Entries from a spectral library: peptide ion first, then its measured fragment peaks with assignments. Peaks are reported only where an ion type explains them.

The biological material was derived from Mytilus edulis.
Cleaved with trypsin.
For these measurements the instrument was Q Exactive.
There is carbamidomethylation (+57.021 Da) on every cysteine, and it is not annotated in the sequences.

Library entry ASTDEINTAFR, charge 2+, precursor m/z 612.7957
Mz=86.097 i=100 ann=imm L/I; Mz=87.055 i=7 ann=imm N; Mz=102.055 i=23 ann=imm E; Mz=120.081 i=78 ann=imm F; Mz=131.081 i=20 ann=a2;
Mz=158.092 i=5 ann=y1-NH3; Mz=159.076 i=17 ann=b2; Mz=171.076 i=13 ann=internal ST-H2O; Mz=175.119 i=33 ann=y1; Mz=189.086 i=14 ann=internal ST;
Mz=199.070 i=10 ann=internal TD-H2O; Mz=216.097 i=5 ann=internal NT; Mz=217.081 i=31 ann=internal TD; Mz=242.113 i=14 ann=b3-H2O; Mz=245.077 i=10 ann=internal DE;
Mz=305.160 i=5 ann=y2-NH3; Mz=322.187 i=11 ann=y2; Mz=328.112 i=12 ann=internal TDE-H2O; Mz=346.123 i=15 ann=internal TDE; Mz=393.222 i=11 ann=y3;
Mz=494.274 i=24 ann=y4; Mz=591.283 i=11 ann=y5-NH3; Mz=608.313 i=76 ann=y5; Mz=703.384 i=6 ann=y6-H2O; Mz=704.372 i=6 ann=y6-NH3;
Mz=721.398 i=65 ann=y6; Mz=833.415 i=4 ann=y7-NH3; Mz=850.435 i=43 ann=y7; Mz=948.446 i=6 ann=y8-NH3; Mz=965.465 i=54 ann=y8;
Mz=1066.514 i=22 ann=y9
Match confidence: almost certain

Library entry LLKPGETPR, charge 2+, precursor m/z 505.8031
Mz=70.065 i=7 ann=imm P; Mz=74.060 i=3 ann=imm T; Mz=84.044 i=1 ann=imm E-H2O; Mz=84.081 i=29 ann=imm K-NH3; Mz=86.097 i=45 ann=imm L/I;
Mz=175.117 i=2 ann=y1; Mz=199.180 i=12 ann=a2; Mz=227.174 i=3 ann=b2; Mz=242.186 i=8 ann=internal LK; Mz=255.145 i=4 ann=y2-NH3;
Mz=272.170 i=2 ann=y2; Mz=284.123 i=1 ann=internal PGE; Mz=328.671 i=7 ann=y6++; Mz=373.219 i=4 ann=y3; Mz=383.713 i=1 ann=y7-H2O++;
Mz=384.207 i=3 ann=y7-NH3++; Mz=385.171 i=3 ann=internal PGET; Mz=392.719 i=13 ann=y7++; Mz=559.284 i=5 ann=y5; Mz=638.322 i=4 ann=y6-H2O;
Mz=639.303 i=3 ann=y6-NH3; Mz=656.333 i=100 ann=y6; Mz=784.433 i=9 ann=y7
Match confidence: almost certain

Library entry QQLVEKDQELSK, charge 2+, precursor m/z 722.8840
Mz=101.071 i=14 ann=a1; Mz=129.102 i=53 ann=y1-H2O; Mz=130.086 i=16 ann=y1-NH3; Mz=147.112 i=32 ann=y1; Mz=234.144 i=67 ann=y2;
Mz=239.112 i=50 ann=b2-H2O; Mz=240.096 i=43 ann=b2-NH3; Mz=257.123 i=47 ann=b2; Mz=330.164 i=9 ann=internal ELS; Mz=347.225 i=12 ann=y3;
Mz=352.197 i=45 ann=b3-H2O; Mz=353.182 i=59 ann=b3-NH3; Mz=370.205 i=13 ann=b3; Mz=451.263 i=8 ann=b4-H2O; Mz=476.265 i=9 ann=y4;
Mz=580.305 i=10 ann=b5-H2O; Mz=604.326 i=16 ann=y5; Mz=701.339 i=8 ann=y6-H2O; Mz=713.881 i=65 ann=precursor-H2O++; Mz=714.375 i=100 ann=precursor-NH3++;
Mz=719.350 i=40 ann=y6; Mz=847.445 i=31 ann=y7; Mz=976.495 i=64 ann=y8; Mz=1075.549 i=58 ann=y9; Mz=1188.638 i=40 ann=y10
Match confidence: almost certain

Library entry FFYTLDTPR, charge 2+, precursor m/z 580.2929
Mz=86.097 i=49 ann=imm L/I; Mz=88.039 i=4 ann=imm D; Mz=112.087 i=1 ann=imm R-NH3; Mz=120.080 i=100 ann=imm F; Mz=136.075 i=24 ann=imm Y;
Mz=158.092 i=3 ann=y1-NH3; Mz=175.118 i=10 ann=y1; Mz=187.143 i=4 ann=internal TL-CO; Mz=215.137 i=3 ann=internal TL; Mz=237.122 i=1 ann=internal YT-CO;
Mz=255.145 i=8 ann=y2-NH3; Mz=265.117 i=4 ann=internal YT; Mz=267.148 i=42 ann=a2; Mz=272.171 i=8 ann=y2; Mz=295.143 i=11 ann=b2;
Mz=373.218 i=16 ann=y3; Mz=488.245 i=8 ann=y4; Mz=601.330 i=12 ann=y5; Mz=702.374 i=27 ann=y6; Mz=847.420 i=5 ann=y7-H2O;
Mz=865.438 i=42 ann=y7; Mz=1012.507 i=5 ann=y8
Match confidence: almost certain

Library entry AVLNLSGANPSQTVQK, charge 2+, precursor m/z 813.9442
Mz=129.102 i=35 ann=y1-H2O; Mz=130.086 i=7 ann=y1-NH3; Mz=143.117 i=23 ann=a2; Mz=147.112 i=11 ann=y1; Mz=171.112 i=33 ann=b2;
Mz=183.112 i=15 ann=internal LS-H2O; Mz=200.138 i=12 ann=internal LN-CO; Mz=201.123 i=13 ann=internal LS; Mz=228.134 i=46 ann=internal LN; Mz=243.108 i=18 ann=internal GAN;
Mz=258.145 i=21 ann=y2-NH3; Mz=275.171 i=14 ann=y2; Mz=284.196 i=7 ann=b3; Mz=315.166 i=6 ann=internal NLS; Mz=398.241 i=21 ann=b4;
Mz=475.286 i=26 ann=y4; Mz=511.320 i=16 ann=b5; Mz=641.326 i=6 ann=internal PSQTVQ; Mz=769.412 i=11 ann=y7-H2O; Mz=787.429 i=94 ann=y7;
Mz=901.464 i=26 ann=y8; Mz=972.503 i=13 ann=y9; Mz=1029.530 i=55 ann=y10; Mz=1116.558 i=100 ann=y11; Mz=1229.647 i=16 ann=y12;
Mz=1343.692 i=12 ann=y13
Match confidence: almost certain

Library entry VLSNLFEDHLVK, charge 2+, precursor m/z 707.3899
Mz=102.055 i=9 ann=imm E; Mz=110.071 i=94 ann=imm H; Mz=120.080 i=100 ann=imm F; Mz=129.102 i=83 ann=y1-H2O; Mz=130.086 i=29 ann=y1-NH3;
Mz=147.112 i=62 ann=y1; Mz=173.128 i=32 ann=internal LS-CO; Mz=185.164 i=92 ann=a2; Mz=201.122 i=25 ann=internal LS; Mz=202.081 i=52 ann=internal SN;
Mz=213.158 i=56 ann=b2; Mz=225.097 i=31 ann=internal DH-CO; Mz=245.074 i=9 ann=internal ED; Mz=251.149 i=11 ann=internal HL; Mz=253.090 i=8 ann=internal DH;
Mz=315.165 i=24 ann=internal LSN; Mz=496.323 i=25 ann=y4; Mz=611.345 i=9 ann=y5; Mz=740.386 i=27 ann=y6; Mz=887.456 i=70 ann=y7;
Mz=1000.537 i=30 ann=y8; Mz=1055.511 i=12 ann=b9; Mz=1114.570 i=11 ann=y9; Mz=1201.611 i=78 ann=y10
Match confidence: almost certain